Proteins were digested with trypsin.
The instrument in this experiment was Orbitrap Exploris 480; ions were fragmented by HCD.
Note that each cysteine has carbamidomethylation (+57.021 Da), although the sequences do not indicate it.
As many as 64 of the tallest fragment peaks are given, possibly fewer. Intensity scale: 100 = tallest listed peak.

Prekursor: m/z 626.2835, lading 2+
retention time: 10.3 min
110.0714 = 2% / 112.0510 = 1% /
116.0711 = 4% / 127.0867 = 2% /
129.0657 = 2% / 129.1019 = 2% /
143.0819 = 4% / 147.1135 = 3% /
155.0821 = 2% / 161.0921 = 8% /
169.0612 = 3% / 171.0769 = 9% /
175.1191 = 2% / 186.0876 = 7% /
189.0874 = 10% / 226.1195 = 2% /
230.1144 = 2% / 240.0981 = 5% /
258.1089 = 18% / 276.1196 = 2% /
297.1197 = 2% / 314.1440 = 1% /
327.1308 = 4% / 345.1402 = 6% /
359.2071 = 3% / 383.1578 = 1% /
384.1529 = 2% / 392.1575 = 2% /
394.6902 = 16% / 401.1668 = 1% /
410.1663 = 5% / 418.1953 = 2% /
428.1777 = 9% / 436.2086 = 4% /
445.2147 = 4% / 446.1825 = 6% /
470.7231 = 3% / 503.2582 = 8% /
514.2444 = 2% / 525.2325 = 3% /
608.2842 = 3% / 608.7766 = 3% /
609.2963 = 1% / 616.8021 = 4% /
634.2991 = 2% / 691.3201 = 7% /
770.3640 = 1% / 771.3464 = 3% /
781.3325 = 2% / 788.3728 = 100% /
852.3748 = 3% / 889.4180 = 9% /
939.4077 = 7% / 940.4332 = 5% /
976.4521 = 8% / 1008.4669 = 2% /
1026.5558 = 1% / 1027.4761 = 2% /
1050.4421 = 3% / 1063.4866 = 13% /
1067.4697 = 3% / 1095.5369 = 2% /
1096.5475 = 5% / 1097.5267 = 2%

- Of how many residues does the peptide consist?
  Number of residues: 13.

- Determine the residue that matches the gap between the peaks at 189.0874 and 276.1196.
  Spacing 87.0322 -> serine (S), residue mass 87.0320.

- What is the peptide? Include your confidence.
  STSSTPGMGSPSR, probability 90%

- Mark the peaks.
  127.0867 internal PG-CO
155.0821 internal PG
161.0921 a2+
171.0769 b2-H2O+
175.1191 y1+
189.0874 b2+
258.1089 b3-H2O+
276.1196 b3+
345.1402 b4-H2O+
359.2071 y3+
394.6902 y8++
436.2086 y9-H2O++
445.2147 y9++
503.2582 y5+
634.2991 y6+
691.3201 y7+
770.3640 y8-H2O+
771.3464 y8-NH3+
788.3728 y8+
889.4180 y9+
976.4521 y10+
1063.4866 y11+

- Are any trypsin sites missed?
  No missed sites.